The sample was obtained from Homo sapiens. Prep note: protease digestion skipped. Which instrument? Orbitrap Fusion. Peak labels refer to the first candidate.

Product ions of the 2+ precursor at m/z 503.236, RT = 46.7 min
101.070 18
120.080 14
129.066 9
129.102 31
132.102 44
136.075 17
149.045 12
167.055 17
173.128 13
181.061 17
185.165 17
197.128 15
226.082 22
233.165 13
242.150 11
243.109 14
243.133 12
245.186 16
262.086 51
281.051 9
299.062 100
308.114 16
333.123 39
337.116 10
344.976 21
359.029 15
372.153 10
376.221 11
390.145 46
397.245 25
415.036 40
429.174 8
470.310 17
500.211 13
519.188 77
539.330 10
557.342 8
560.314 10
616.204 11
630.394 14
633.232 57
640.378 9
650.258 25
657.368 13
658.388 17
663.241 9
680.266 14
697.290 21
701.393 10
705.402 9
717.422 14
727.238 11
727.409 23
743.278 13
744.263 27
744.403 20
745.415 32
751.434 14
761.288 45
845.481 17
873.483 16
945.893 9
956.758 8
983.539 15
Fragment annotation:
m/z 132.102: y1
m/z 245.186: y2
m/z 262.086: b2
m/z 333.123: b3
m/z 390.145: b4
m/z 519.188: b5
m/z 633.232: b6
m/z 761.288: b7
m/z 616.204: b6-17
m/z 697.290: b7-64
m/z 743.278: b7-18
m/z 744.263: b7-17
m/z 372.153: int. ENQ
m/z 429.174: int. GENQ
m/z 101.070: immonium Q
Ranking:
* NM(ox)AGENQLL: 0.99
Molecular formula: C40H68N12O16S; Calculated mass: 1004.4597 Da; Protein: DNA-dependent protein kinase catalytic subunit (PRKDC, P78527); Species: Homo sapiens; Order not fixed by the main ion series: N1-M2